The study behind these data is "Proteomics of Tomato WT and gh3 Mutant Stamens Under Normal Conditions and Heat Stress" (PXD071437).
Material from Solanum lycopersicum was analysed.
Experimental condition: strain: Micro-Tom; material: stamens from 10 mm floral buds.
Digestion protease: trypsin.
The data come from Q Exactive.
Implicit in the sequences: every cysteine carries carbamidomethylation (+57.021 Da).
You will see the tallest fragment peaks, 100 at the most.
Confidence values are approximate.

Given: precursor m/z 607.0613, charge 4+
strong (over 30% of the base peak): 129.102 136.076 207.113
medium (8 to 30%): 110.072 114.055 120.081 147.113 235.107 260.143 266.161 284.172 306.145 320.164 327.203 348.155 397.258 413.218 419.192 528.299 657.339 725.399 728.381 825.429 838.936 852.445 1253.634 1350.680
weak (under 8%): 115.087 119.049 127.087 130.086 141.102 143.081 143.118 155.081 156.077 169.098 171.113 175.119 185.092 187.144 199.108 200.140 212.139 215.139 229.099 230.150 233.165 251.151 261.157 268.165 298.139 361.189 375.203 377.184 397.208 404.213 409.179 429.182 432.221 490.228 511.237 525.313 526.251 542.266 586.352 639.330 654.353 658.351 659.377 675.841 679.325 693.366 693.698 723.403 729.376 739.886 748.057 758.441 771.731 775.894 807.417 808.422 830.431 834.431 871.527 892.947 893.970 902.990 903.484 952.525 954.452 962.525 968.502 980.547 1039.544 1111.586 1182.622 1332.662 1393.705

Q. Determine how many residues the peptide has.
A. Number of residues: 22.

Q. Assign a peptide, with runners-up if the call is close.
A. (+42.01)-AAYAAMKPTKPGLEEPAEMIHK
P(correct): 99%

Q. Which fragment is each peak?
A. 147.113 [y1], 284.172 [y2], 397.258 [y3], 528.299 [y4], 657.339 [y5], 728.381 [y6], 825.429 [y7], 413.218 [y7++], 542.266 [y9++], 1253.634 [y11], 1350.680 [y12], 675.841 [y12++], 739.886 [y13++], 838.936 [y15++], 902.990 [y16++], 968.502 [y17++], 1039.544 [y19++], 693.366 [y19+++], 114.055 [b1], 185.092 [b2], 348.155 [b3], 419.192 [b4], 490.228 [b5], 129.102 [y1-H2O], 130.086 [y1-NH3], 266.161 [y2-H2O], 639.330 [y5-H2O], 807.417 [y7-H2O], 404.213 [y7-H2O++], 1332.662 [y12-H2O], 830.431 [y15-NH3++], 893.970 [y16-H2O++], 320.164 [a3], 115.087 [internal-AA-CO], 127.087 [internal-PG-CO], 141.102 [internal-PA-CO], 143.081 [internal-AA], 143.118 [internal-GL-CO], 155.081 [internal-PG], 169.098 [internal-PA], 171.113 [internal-GL], 199.108 [internal-PT], 207.113 [internal-AY-CO], 212.139 [internal-TK-H2O], 230.150 [internal-TK], 235.107 [internal-AY], 251.151 [internal-IH], 260.143 [internal-MK], 268.165 [internal-PGL], 298.139 [internal-EPA], 306.145 [internal-AYA], 327.203 [internal-KPT], 377.184 [internal-AYAA], 397.208 [internal-PGLE], 429.182 [internal-PAEM], 511.237 [internal-EMIH], 526.251 [internal-PGLEE], 679.325 [internal-PAEMIH], 110.072 [H immonium], 136.076 [Y immonium], 693.698 [y19+++ isotope], 903.484 [y16++ isotope]

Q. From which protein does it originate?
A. Small ribosomal subunit protein uS10 domain-containing protein (LOC101245205, A0A3Q7EMX2), residues 2 to 23.

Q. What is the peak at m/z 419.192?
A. Peak at m/z 419.192, assigned b4: the first 4 residues (AAYA), charge 1+.

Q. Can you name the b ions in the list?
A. b1, b2, b3, b4 and b5.

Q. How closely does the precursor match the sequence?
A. Theoretical m/z = 607.0618, thus error = -0.8 ppm.